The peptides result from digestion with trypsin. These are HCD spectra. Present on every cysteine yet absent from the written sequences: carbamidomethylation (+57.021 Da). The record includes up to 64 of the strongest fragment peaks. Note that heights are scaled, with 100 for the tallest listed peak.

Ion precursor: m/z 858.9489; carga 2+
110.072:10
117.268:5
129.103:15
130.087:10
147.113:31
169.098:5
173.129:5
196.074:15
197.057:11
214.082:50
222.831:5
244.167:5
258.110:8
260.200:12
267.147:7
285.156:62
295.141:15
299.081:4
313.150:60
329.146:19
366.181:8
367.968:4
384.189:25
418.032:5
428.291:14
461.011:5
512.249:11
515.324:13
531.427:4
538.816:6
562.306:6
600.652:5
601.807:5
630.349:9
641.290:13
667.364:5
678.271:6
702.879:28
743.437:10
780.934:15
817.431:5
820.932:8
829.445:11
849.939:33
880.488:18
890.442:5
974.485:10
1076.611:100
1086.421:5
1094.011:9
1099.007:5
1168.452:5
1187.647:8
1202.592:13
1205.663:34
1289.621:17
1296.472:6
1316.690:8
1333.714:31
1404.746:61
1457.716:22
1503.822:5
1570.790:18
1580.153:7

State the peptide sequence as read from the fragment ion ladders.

The precursor is at m/z 858.9489, its charge is 2+, and its neutral mass is 1715.883 Da.

Start at 19.018 (water plus a proton) and follow the y series from the C-terminus:
y1 147.113: +128.095 = K
y2 260.200: +113.087 = L/I
y4 428.291: +168.091 = possibly A + P
y5 515.324: +87.033 = S
y6 630.349: +115.025 = D
y7 743.437: +113.088 = L/I
y8 880.488: +137.051 = H
y10 1076.611: +196.123 = possibly P + V
y11 1205.663: +129.052 = E
y12 1333.714: +128.051 = Q
y13 1404.746: +71.032 = A
y14 1503.822: +99.076 = V
From: last y ion; to: whole peptide (MH+); difference: 213.07 = a gap (residues unknown)

b series, reading in from the N-terminus, initial value a proton (1.007):
b? 214.082: +213.075 = a gap (residues unknown)
b? 313.150: +99.068 = V
b? 384.189: +71.039 = A
b? 512.249: +128.060 = Q
b? 641.290: +129.041 = E
b? 974.485: +333.195 = a gap (residues unknown)
b? 1202.592: +228.107 = possibly D + L/I, or E + V, or M + P
b? 1289.621: +87.029 = S
b? 1457.716: +168.095 = possibly A + P
b? 1570.790: +113.074 = L/I
Last b -> MH+ - H2O (whole peptide): 128.09 = K

From these steps alone: <gap 213.075>VAQE<gap 196.123>HLDS<gap 168.095>LK. Mass does not tell L from I, so L stands for either.

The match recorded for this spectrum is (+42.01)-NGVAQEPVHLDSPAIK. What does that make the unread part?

213.075 = (+42.01)-NG (calculated 213.075)
196.123 = PV (calculated 196.121)
168.095 = PA (calculated 168.090)
Whole peptide: calculated 1715.884 Da, measured 1715.883.

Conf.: 0.99
Marked peaks:
mz,ion
110.072,imm H
129.103,y1-H2O
130.087,y1-NH3
147.113,y1
169.098,int. PA
196.074,b2-H2O
197.057,b2-NH3
214.082,b2
258.110,int. QE
260.200,y2
285.156,a3
295.141,b3-H2O
313.150,b3
329.146,int. AQE
366.181,b4-H2O
384.189,b4
428.291,y4
512.249,b5
515.324,y5
538.816,y10²⁺
601.807,b11²⁺
630.349,y6
641.290,b6
667.364,y12²⁺
702.879,y13²⁺
743.437,y7
780.934,y15²⁺
849.939,precursor-H2O²⁺
880.488,y8
974.485,b9
1076.611,y10
1187.647,y11-H2O
1202.592,b11
1205.663,y11
1289.621,b12
1316.690,y12-NH3
1333.714,y12
1404.746,y13
1457.716,b14
1503.822,y14
1570.790,b15